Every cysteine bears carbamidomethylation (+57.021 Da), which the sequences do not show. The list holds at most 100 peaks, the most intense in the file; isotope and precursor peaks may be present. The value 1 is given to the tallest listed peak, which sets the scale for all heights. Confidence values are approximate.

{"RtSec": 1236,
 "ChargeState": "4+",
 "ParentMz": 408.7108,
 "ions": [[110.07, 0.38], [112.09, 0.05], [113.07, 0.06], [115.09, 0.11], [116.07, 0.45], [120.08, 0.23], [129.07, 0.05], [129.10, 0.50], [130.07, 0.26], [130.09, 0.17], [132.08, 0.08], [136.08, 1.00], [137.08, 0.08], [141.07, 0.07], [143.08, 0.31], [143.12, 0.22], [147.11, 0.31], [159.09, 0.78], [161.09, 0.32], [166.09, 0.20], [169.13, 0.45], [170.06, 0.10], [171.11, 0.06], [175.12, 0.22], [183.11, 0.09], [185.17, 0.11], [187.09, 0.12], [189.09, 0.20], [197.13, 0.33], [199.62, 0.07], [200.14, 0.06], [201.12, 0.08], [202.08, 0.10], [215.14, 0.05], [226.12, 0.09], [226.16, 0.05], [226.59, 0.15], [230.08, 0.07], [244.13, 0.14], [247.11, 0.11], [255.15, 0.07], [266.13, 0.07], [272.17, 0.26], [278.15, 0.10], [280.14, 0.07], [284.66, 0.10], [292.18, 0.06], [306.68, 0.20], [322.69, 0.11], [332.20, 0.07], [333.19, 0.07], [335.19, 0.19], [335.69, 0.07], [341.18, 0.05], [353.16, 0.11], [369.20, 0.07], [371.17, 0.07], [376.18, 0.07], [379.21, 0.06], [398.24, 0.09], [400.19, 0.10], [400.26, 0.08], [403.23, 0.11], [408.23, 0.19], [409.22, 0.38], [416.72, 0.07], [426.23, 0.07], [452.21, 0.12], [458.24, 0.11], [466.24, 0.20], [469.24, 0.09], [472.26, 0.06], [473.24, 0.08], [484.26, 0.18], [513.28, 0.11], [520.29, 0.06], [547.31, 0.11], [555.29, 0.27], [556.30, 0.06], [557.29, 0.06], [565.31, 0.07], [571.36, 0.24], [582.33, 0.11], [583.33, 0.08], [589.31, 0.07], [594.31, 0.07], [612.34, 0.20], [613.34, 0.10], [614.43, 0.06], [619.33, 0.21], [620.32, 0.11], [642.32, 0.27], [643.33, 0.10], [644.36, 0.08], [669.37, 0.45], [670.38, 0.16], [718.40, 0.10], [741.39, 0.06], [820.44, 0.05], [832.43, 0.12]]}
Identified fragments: 112.09 -> imm R-NH3, 129.10 -> y1-H2O, 130.09 -> y1-NH3, 136.08 -> imm Y, 137.08 -> imm Y+i, 147.11 -> y1, 159.09 -> imm W, 161.09 -> a2, 189.09 -> b2, 226.16 -> y2-H2O, 278.15 -> y7(3+), 306.68 -> y5(2+), 335.19 -> y6(2+), 335.69 -> y6(2+)+i, 400.26 -> y3, 416.72 -> y7(2+), 466.24 -> internal PDRP, 557.29 -> y9-H2O(2+), 612.34 -> y5, 613.34 -> y5+i, 669.37 -> y6, 670.38 -> y6+i, 832.43 -> y7
Sequences that fit:
1. STPQSIWYGPDRPK: high, 99%
Theoretical neutral mass: 1630.8104 Da | Precursor error: +2.3 ppm | Bonds covered: 6 of 13

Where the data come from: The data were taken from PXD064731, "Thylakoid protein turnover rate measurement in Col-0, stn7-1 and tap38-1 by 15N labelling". Organism of origin: Arabidopsis thaliana. Conditions of this sample: strain: Col-0; genotype: wild type; treatment: 15N metabolic labelling. Proteins were cut into peptides with trypsin. Measured on Orbitrap Exploris 240 (HCD).